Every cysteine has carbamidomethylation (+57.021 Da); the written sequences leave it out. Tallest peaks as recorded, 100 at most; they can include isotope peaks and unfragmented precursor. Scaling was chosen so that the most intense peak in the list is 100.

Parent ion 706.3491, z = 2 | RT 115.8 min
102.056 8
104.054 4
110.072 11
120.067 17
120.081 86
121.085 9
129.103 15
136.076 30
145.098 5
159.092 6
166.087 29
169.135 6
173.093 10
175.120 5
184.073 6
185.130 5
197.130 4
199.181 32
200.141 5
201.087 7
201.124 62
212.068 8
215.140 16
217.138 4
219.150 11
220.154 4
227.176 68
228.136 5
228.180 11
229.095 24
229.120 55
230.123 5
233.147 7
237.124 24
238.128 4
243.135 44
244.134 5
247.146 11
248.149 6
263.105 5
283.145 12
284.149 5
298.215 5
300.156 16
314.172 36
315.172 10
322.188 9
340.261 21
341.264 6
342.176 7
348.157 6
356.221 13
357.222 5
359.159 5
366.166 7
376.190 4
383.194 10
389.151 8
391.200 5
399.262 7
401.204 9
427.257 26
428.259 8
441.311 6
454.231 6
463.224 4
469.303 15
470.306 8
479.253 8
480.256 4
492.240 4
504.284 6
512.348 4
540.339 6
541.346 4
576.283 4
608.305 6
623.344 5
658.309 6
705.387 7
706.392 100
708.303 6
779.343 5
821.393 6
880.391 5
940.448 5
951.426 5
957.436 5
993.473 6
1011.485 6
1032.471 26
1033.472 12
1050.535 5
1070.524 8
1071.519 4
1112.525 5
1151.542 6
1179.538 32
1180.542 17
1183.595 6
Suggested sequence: DLATADAMKDFIT [0.99]
Formula: C61H98N14O22S
Monoisotopic mass: 1410.6701 Da
Share of listed intensity explained: 36%
Backbone bonds with an ion: 9 of 12
Neutral mass: 1410.684 Da
Specificity: one end was not made by the enzyme
Stretches of unproven order: D1-L2, D6-A7, K9-D10
Assigned peaks: 102.056 -> y1-H2O | 104.054 -> imm(M) | 120.067 -> y1 | 120.081 -> imm(F) | 121.085 -> imm(F) isotope | 201.124 -> a2 | 215.140 -> y2-H2O | 229.120 -> b2 | 230.123 -> b2 isotope | 233.147 -> y2 | 300.156 -> b3 | 359.159 -> int(ATAD) | 376.190 -> int(DFI) | 383.194 -> b4-H2O | 389.151 -> int(ADAM) | 391.200 -> int(KDF) | 401.204 -> b4 | 454.231 -> b5-H2O | 504.284 -> int(KDFI) | 623.344 -> y5 | 658.309 -> b7 | 940.448 -> y8 | 993.473 -> y9-H2O | 1011.485 -> y9 | 1032.471 -> b10 | 1033.472 -> b10 isotope | 1112.525 -> y10 | 1151.542 -> a11 | 1179.538 -> b11 | 1180.542 -> b11 isotope

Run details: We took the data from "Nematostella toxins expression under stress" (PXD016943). Source species: Nematostella vectensis. Recorded for this sample: material: whole polyps (3 females pooled); strain: North Carolina population; treatment: control (20 °C, normal conditions). The peptides come from proteins digested with trypsin. Instrument used: Q Exactive. Fragmentation used: HCD.